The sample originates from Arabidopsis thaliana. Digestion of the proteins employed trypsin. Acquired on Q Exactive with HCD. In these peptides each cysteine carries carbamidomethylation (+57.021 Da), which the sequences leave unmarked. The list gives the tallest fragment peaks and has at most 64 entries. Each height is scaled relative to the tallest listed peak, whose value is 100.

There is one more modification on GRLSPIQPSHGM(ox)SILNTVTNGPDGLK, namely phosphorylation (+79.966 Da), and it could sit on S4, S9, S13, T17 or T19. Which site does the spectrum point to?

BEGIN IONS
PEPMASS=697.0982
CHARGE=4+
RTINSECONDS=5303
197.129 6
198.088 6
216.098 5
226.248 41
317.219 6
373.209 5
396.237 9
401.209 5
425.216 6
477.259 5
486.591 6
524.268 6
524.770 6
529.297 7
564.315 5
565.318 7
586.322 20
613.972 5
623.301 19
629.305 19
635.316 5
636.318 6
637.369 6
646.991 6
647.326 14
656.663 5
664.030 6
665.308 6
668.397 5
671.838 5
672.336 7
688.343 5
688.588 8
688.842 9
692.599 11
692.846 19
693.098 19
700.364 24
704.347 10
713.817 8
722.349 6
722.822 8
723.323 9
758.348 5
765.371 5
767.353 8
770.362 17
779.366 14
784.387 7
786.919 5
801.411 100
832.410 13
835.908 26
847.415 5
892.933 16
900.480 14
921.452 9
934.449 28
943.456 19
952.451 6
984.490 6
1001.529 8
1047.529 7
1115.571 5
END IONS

The modification is placed on S4, which gives GRLS(ph)PIQPSHGM(ox)SILNTVTNGPDGLK. b6 at 704.347 and b7 at 832.410: consistent with S4, not with S9. ion(s): b6 at 704.347 and b7 at 832.410 | fits: S4 | does not fit: S13. b14^2 at 779.366, b15^2 at 835.908 and b16^2 at 892.933 will fit S4 but will not fit T17.

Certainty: 99%
Annotation:
* 198.09 = int NT-18
* 216.10 = int NT
* 317.22 = y3
* 396.24 = b4-98
* 401.21 = y8^2
* 529.30 = y5
* 586.32 = y6
* 629.31 = b17^3
* 692.60 = parent-18^4
* 692.85 = parent-17^4
* 693.10 = parent-17^4 13C
* 700.36 = y7
* 704.35 = b6
* 713.82 = b13-18^2
* 722.82 = b13^2
* 723.32 = b13^2 13C
* 770.36 = b14-18^2
* 779.37 = b14^2
* 784.39 = y8-17
* 786.92 = b15-98^2
* 801.41 = y8
* 832.41 = b7
* 835.91 = b15^2
* 892.93 = b16^2
* 900.48 = y9
* 934.45 = b17-18^2
* 943.46 = b17^2
* 1001.53 = y10
* 1115.57 = y11